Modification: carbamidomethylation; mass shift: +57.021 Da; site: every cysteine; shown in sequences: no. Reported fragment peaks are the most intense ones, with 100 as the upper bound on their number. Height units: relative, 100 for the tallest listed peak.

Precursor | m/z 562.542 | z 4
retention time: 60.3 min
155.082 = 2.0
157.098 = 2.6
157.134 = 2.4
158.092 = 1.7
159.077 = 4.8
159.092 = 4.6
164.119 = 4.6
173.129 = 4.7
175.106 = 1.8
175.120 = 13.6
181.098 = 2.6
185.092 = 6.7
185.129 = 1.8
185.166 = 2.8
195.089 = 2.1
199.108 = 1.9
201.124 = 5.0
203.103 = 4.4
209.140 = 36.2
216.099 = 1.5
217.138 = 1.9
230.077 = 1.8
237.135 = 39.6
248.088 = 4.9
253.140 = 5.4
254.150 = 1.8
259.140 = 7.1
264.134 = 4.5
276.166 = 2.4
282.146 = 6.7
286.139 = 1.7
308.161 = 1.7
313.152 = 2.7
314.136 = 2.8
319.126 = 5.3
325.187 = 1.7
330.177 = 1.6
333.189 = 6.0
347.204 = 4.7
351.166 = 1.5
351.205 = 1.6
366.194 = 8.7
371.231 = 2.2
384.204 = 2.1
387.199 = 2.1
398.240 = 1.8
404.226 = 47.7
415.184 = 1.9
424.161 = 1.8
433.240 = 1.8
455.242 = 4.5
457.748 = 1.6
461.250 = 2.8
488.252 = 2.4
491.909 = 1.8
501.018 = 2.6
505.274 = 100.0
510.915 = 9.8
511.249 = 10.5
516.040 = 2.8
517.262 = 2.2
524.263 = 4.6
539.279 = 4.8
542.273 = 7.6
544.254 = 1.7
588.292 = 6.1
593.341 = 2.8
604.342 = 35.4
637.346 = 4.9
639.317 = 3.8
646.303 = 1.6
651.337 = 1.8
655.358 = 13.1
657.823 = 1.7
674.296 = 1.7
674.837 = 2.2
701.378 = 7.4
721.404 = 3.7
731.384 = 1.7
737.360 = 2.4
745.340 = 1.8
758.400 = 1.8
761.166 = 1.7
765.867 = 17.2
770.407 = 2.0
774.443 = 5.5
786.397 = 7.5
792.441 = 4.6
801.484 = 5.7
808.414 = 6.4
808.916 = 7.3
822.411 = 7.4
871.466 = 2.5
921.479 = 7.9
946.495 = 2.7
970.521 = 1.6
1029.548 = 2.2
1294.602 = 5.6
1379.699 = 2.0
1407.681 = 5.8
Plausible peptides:
1) HVFASLMLAHGHGDGLVTGATR	high, 99%
Mods: none
Elemental formula: C98H155N31O28S
Monoisotopic mass: 2246.1379 Da
Explained intensity: 71%
Protein match: Malate dehydrogenase (Oxaloacetate-decarboxylating) (NADP(+)), Phosphate acetyltransferase (Pden_0848, A1B0B6)
Organism: Paracoccus denitrificans
Precursor neutral mass: 2246.139 Da
Residues the ladder does not order: H1-V2, H10-H12, G13-D14
Explained peaks: 175.120 y1; 276.166 y2; 347.204 y3; 404.226 y4; 505.274 y5; 253.140 y5++; 604.342 y6; 774.443 y8; 946.495 y10; 639.317 y13++; 674.837 y14++; 731.384 y15++; 237.135 b2; 384.204 b3; 455.242 b4; 542.273 b5; 655.358 b6; 786.397 b7; 970.521 b9; 651.337 b12++; 737.360 b14++; 491.909 b14+++; 765.867 b15++; 510.915 b15+++; 822.411 b16++; 158.092 y1-NH3; 259.140 y2-NH3; 330.177 y3-NH3; 387.199 y4-NH3; 488.252 y5-NH3; 871.466 y9-H2O; 366.194 b3-H2O; 524.263 b5-H2O; 637.346 b6-H2O; 209.140 a2; 758.400 a7; 157.134 internal-LA-CO; 159.077 internal-AS; 173.129 internal-SL-CO; 185.129 internal-LA; 195.089 internal-HG; 201.124 internal-SL; 230.077 internal-GDG; 286.139 internal-DGL; 371.231 internal-GLVT; 511.249 b15+++ iso1

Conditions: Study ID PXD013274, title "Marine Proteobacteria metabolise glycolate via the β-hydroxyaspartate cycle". Sample species: Paracoccus denitrificans PD1222. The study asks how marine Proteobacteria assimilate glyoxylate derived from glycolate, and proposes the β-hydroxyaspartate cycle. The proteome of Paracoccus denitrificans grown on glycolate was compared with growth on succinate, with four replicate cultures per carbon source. Experimental condition: strain: PD1222; material: cells; time: mid-exponential phase; extract: SDS lysate, tryptic peptides (SP3). For digestion, trypsin was used. Tandem mass spectra were obtained on Q Exactive.